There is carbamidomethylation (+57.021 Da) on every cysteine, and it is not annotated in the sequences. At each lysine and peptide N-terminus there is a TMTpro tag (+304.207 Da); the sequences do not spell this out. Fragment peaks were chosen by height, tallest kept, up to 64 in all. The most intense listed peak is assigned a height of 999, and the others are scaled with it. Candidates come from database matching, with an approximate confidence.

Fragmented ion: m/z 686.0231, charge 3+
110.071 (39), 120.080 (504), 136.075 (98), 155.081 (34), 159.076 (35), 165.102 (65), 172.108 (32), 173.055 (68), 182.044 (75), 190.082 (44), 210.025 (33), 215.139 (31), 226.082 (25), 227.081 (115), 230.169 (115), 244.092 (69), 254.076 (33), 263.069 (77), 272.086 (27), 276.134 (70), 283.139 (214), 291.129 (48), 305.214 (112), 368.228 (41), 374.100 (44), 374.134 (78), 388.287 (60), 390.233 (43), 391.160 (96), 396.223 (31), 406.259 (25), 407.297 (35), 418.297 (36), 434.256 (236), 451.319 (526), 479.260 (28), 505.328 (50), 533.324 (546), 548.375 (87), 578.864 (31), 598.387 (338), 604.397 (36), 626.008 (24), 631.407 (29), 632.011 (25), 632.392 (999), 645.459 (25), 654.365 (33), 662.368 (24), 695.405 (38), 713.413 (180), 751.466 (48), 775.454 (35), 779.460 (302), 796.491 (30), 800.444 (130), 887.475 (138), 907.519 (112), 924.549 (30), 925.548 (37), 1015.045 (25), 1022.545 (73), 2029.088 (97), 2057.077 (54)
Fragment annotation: {"451.319": "y(1) +K", "598.387": "y(2) +F", "713.413": "y(3) +D", "800.444": "y(4) +S", "887.475": "y(5) +S", "434.256": "b(1) +E", "533.324": "b(2) +V", "632.392": "b(3) +V", "779.460": "b(4) +F", "907.519": "b(5) +Q", "1022.545": "b(6) +D", "695.405": "y(3)-H2O", "406.259": "a(1)", "505.328": "a(2)", "604.397": "a(3)", "751.466": "a(4)", "244.092": "int QD", "263.069": "int DM[Oxidation]", "276.134": "int FQ", "391.160": "int FQD", "120.080": "immonium F", "305.214": "intact tag"}
Sequence: EVVFQDM[Oxidation]SSDFK
Probability: 0.99
Close rivals: none in contention
Mods: oxidation on M7
Mass error: -0.3 ppm
Cleavages seen: 11 of 11
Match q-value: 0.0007
Measured neutral mass: 2055.047 Da

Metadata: Cleavage enzyme: trypsin. These spectra were measured on Orbitrap Exploris 480. Fragment m/z values are singly charged equivalents where a charge could be assigned, and as recorded otherwise.